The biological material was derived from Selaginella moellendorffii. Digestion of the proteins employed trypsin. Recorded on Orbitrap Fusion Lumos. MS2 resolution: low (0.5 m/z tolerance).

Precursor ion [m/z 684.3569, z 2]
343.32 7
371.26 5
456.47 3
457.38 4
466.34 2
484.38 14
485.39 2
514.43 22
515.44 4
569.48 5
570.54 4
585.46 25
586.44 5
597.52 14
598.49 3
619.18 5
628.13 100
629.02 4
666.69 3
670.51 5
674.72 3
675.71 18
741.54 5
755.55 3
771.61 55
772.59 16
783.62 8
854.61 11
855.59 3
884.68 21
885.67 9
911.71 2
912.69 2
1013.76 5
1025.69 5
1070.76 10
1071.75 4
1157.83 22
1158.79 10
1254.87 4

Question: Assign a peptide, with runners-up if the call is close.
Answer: IPSGEIWAGNPAR (firm)

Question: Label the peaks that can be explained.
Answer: 343.32 is y3, 457.38 is y4, 514.43 is y5, 585.46 is y6, 771.61 is y7, 884.68 is y8, 1013.76 is y9, 1070.76 is y10, 1157.83 is y11, 1254.87 is y12, 628.13 is y12++, 484.38 is b5, 597.52 is b6, 783.62 is b7, 854.61 is b8, 911.71 is b9, 1025.69 is b10, 466.34 is b5-H2O, 456.47 is a5, 569.48 is a6, 755.55 is a7, 675.71 is p-H2O++, 485.39 is b5 isotope, 515.44 is y5 isotope, 586.44 is y6 isotope, 598.49 is b6 isotope, 772.59 is y7 isotope, 855.59 is b8 isotope, 885.67 is y8 isotope, 1071.75 is y10 isotope, 1158.79 is y11 isotope

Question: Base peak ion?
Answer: m/z 628.13 is y12++: the last 12 residues (PSGEIWAGNPAR), charge 2+.

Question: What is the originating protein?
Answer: Gamma carbonic anhydrase (SELMODRAFT_145865, D8RCC3), residues 173 to 185.